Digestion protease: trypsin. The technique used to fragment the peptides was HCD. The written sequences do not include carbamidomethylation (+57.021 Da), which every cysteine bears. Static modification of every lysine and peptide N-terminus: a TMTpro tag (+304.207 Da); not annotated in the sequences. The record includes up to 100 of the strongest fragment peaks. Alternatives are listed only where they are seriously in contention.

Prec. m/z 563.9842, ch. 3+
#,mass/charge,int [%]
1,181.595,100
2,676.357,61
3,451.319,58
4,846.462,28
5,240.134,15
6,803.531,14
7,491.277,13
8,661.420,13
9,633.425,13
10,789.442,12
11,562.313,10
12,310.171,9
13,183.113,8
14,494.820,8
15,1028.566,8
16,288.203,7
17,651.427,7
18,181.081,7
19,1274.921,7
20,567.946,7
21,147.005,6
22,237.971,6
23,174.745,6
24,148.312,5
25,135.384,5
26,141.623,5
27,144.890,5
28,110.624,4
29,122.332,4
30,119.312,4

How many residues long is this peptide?
Residue count: 11.

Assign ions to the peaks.
y1 +K	451.32
b2 +AD	491.28
b3 +A	562.31
b5 +GG	676.36
b6 +L	789.44
b7 +G	846.46
y3-H3PO4	633.43
y5-H3PO4	803.53
b9-H3PO4	1028.57

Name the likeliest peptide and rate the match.
ADAGGLGIS(ph)IK [99%]

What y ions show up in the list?
y1.

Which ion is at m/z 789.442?
m/z 789.442 is identified as b6, representing the first 6 residues (ADAGGL), charge 1+.